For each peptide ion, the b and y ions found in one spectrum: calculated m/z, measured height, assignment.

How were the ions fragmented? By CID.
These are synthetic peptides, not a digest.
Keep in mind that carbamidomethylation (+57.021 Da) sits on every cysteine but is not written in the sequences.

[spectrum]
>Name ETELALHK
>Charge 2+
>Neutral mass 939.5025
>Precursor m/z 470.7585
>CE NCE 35
710.420(100) <y6>,581.377(72) <y5>,397.256(68) <y3>,284.172(56) <y2>
794.404(51) <b7>,406.237(50) <y7^2>,355.713(24) <y6^2>,147.113(23) <y1>
231.098(20) <b2>,360.140(16) <b3>,291.192(10) <y5^2>,544.261(9) <b5>
657.345(9) <b6>,811.467(2) <y7>

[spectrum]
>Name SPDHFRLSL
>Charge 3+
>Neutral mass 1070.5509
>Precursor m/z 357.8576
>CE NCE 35
492.767(100) <y8^2>,444.240(27) <y7^2>,470.735(21) <b8^2>,427.219(7) <b7^2>
386.727(5) <y6^2>,219.093(5) <b4^2>,219.134(5) <y2>,635.388(4) <y5>
370.677(3) <b6^2>,132.102(3) <y1>,318.197(2) <y5^2>,488.319(2) <y4>
437.178(2) <b4>,185.092(2) <b2>,300.119(1) <b3>,332.218(1) <y3>
772.446(1) <y6>,292.627(1) <b5^2>,110.071(1) <imm(H)>,584.246(1) <b5>
740.347(1) <b6>,853.432(1) <b7>,887.473(1) <y7>

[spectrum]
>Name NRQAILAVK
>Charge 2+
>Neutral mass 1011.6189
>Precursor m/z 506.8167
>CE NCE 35
767.452(100) <b7>,866.521(84) <b8>,696.415(40) <b6>,583.331(26) <b5>
246.181(21) <y2>,384.230(20) <b7^2>,317.218(17) <y3>,430.302(15) <y4>
348.711(8) <b6^2>,147.113(7) <y1>,742.482(6) <y7>,470.247(5) <b4>
271.151(5) <b2>,433.764(3) <b8^2>,614.424(3) <y6>,543.386(2) <y5>
399.210(2) <b3>,292.169(2) <b5^2>,371.745(1) <y7^2>,449.795(1) <y8^2>